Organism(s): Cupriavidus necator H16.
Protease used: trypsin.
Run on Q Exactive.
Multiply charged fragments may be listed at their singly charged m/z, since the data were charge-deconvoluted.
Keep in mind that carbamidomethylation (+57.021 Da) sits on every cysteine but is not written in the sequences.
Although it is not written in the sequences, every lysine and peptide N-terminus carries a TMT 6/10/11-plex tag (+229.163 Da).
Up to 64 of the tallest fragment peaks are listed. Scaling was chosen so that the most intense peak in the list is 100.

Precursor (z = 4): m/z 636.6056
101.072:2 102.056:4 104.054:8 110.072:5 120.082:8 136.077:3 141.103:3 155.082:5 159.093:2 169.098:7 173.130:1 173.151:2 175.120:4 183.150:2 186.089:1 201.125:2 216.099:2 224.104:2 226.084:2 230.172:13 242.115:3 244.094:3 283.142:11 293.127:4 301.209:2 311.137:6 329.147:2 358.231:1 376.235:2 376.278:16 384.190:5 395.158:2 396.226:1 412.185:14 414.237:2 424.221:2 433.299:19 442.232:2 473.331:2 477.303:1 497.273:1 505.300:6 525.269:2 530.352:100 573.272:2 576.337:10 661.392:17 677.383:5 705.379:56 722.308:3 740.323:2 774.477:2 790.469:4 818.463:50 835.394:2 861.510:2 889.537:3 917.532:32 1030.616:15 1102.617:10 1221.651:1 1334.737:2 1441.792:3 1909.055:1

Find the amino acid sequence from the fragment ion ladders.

For precursor m/z 636.6056 and charge 4+: neutral mass 2542.393 Da.

With water plus a proton (19.018) as the starting point, the y ladder from the C-terminus reads:
y1 376.278: +357.260 = K(+229.16)
y2 433.299: +57.021 = G
y3 530.352: +97.053 = P
y4 661.392: +131.040 = M
y5 774.477: +113.085 = L/I
y6 861.510: +87.033 = S
y(n) 1102.617: +241.107 = a gap, left open
What is left from the last y ion to MH+: 1440.78 = a gap, left open

b ladder, read from the N-terminal end, beginning with a proton (1.007):
b1 301.209: +300.202 = A with the terminal +229.16
b2 358.231: +57.022 = G
b3 505.300: +147.069 = F
b4 576.337: +71.037 = A
b5 705.379: +129.042 = E
b6 818.463: +113.084 = L/I
b7 917.532: +99.069 = V
b8 1030.616: +113.084 = L/I
b(n) 1441.792: +411.176 = a gap, left open

So far the sequence reads AGFAELVL{411.176}{241.107}SLMPGK, with masses in place of the unread parts. I and L are not distinguished.

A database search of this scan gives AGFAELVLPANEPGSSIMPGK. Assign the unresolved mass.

PANE weighs 411.175, for the gap of 411.176.
PGS weighs 241.106, for the gap of 241.107.
Peptide mass: 2542.387 Da (calculated).

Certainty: 0.99
Marked peaks: 530.352: y3 | 705.379: b5 | 818.463: b6 | 917.532: b7 | 433.299: y2 | 661.392: y4 | 376.278: y1 | 1030.616: b8 | 412.185: int(PANE) | 230.172: cleaved tag | 283.142: int(PAN) | 1102.617: y9 | 576.337: b4 | 120.082: imm F | 104.054: imm M | 169.098: int(PA) | 505.300: b3 | 677.383: a5 | 155.082: int(PG) | 790.469: a6 | 102.056: imm E | 242.115: int(PGS) | 141.103: int(PA-CO) | 244.094: int(NE) | 1441.792: b12 | 889.537: a7 | 329.147: int(PGSS) | 301.209: b1 | 774.477: y5 | 224.104: int(PGS-H2O) | 442.232: int(PGSSI) | 861.510: y6 | 226.084: int(NE-H2O) | 201.125: int(SI) | 573.272: int(PGSSIM) | 216.099: int(NE-CO) | 396.226: int(LPAN) | 186.089: int(AN) | 358.231: b2 | 173.130: int(SI-CO) | 477.303: a3